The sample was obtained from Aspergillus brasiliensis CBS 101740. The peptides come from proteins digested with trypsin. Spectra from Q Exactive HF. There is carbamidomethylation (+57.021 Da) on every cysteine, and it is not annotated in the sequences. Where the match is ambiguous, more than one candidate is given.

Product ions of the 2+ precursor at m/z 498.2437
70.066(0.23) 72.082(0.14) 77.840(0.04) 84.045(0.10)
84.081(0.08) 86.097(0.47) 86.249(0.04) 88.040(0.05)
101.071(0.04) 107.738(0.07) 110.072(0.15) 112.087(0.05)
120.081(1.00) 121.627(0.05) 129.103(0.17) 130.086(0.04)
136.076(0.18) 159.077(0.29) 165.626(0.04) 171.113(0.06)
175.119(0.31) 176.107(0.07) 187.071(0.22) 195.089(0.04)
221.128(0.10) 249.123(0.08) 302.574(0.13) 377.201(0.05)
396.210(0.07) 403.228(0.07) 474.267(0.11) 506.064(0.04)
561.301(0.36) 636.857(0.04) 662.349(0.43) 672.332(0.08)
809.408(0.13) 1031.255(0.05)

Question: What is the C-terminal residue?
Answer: Arginine (R).

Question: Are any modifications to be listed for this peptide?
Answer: No, none to report.

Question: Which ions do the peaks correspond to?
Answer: y1 +R 175.119, y3 +VE 403.228, y4 +A 474.267, y5 +S 561.301, y6 +T 662.349, y7 +F 809.408, b2 +DA 187.071, y7-H2O^2+ 396.210, a1 88.040, a2 159.077, int(AV) 171.113, int(FT-CO) 221.128, int(FT) 249.123, V immonium 72.082, E-H2O immonium 84.045, R-NH3 immonium 112.087, F immonium 120.081

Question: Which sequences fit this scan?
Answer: {"DAFTSAVER": "almost certain"}

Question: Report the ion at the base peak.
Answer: The ion F immonium gives the peak at m/z 120.081; it corresponds to the immonium ion of phenylalanine.

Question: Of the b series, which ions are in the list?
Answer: b2.

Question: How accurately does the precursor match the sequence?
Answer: We calculate m/z 498.2433, so the error is +0.9 ppm.